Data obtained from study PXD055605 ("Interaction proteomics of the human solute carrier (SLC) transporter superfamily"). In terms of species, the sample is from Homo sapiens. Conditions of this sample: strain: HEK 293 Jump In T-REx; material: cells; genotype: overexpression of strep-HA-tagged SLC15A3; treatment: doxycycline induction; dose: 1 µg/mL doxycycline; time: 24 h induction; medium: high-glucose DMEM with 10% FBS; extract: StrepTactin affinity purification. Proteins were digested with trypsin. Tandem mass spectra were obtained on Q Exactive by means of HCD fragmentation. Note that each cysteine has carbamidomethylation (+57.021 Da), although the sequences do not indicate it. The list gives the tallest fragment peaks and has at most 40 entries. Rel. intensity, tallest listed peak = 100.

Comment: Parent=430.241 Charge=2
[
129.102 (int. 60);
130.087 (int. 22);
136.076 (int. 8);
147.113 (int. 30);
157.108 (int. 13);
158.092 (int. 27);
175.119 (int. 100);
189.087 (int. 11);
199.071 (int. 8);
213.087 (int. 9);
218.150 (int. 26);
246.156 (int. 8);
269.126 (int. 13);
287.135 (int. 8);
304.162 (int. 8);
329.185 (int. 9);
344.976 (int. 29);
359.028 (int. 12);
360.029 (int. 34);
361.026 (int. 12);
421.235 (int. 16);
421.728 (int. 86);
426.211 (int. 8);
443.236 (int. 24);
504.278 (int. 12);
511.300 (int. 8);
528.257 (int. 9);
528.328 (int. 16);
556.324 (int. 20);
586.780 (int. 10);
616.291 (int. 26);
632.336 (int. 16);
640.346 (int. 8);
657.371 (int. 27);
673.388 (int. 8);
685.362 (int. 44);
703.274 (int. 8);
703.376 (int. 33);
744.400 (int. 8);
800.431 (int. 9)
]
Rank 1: RAQSIER (prob. 99%)
PTMs: none
Theoretical neutral mass: 858.4672 Da
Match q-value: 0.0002
Source protein: Etoposide-induced protein 2.4 homolog (EI24, O14681)
Position in protein: 53-59
Species: Homo sapiens
Peak labels: 157.108 y1-H2O, 158.092 y1-NH3, 175.119 y1, 287.135 y2-NH3, 304.162 y2, 329.185 int QSI, 421.235 p-H2O²⁺, 421.728 p-NH3²⁺, 426.211 b4-NH3, 443.236 b4, 504.278 y4, 528.328 a5, 556.324 b5, 632.336 y5, 657.371 a6, 685.362 b6, 703.376 y6